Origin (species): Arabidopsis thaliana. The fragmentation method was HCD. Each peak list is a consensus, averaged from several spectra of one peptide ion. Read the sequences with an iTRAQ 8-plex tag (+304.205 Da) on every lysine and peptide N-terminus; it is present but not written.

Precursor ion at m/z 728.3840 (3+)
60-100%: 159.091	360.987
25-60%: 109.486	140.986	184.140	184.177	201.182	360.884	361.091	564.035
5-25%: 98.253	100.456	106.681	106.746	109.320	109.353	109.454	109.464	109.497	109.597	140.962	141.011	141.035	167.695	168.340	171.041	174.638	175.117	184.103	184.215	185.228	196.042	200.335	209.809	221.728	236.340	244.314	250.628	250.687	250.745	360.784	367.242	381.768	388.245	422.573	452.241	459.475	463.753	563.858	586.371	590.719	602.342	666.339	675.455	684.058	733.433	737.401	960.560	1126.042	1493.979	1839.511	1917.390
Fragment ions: 175.117 -> y1 | 586.371 -> y5 | 733.433 -> y6 | 960.560 -> y8 | 602.342 -> y10^2+ | 452.241 -> b1 | 666.339 -> b3 | 737.401 -> b4 | 159.091 -> immonium W
Top candidate: M[Oxidation]VDAWGGWNLFQGLLR (confident)
Mods: oxidation on M1; Explained intensity: 20%; Bonds covered: 8 of 15; Order taken from the database: V2-D3, W5-G6, G7-W8, N9-L10, Q12-L15